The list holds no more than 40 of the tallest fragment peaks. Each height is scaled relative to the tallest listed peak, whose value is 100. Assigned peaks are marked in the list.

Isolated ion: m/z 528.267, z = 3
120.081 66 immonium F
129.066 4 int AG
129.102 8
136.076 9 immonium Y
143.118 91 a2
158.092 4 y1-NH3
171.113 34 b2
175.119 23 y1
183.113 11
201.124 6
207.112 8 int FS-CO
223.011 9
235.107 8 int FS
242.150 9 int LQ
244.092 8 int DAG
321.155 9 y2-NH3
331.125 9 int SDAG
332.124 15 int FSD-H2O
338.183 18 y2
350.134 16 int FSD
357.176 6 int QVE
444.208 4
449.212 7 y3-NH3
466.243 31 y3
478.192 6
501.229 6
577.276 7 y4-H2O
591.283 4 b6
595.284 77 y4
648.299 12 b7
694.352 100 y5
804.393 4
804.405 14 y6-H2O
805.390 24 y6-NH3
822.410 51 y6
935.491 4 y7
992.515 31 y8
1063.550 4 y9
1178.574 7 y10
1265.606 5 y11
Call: AVFSDAGLQVEQYR, probability 0.99
PTMs: none
Formula: C70H107N19O23
Monoisotopic mass: 1581.7787 Da
Bonds covered: 12 of 13
Measured neutral mass: 1581.779 Da
Order not fixed by the main ion series: A1-V2

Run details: The sample derives from Verticillium dahliae JR2. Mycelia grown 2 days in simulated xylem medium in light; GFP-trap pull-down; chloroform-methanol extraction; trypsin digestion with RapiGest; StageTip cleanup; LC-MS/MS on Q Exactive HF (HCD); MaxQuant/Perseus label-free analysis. Conditions of this sample: strain: JR2; material: mycelium; medium: simulated xylem medium; time: 2 days; extract: GFP pull-down eluate. Cleavage enzyme: trypsin. The instrument in this experiment was Q Exactive HF. These are deconvoluted peaks, so an ion of higher charge, the precursor included, can appear at its 1+ m/z.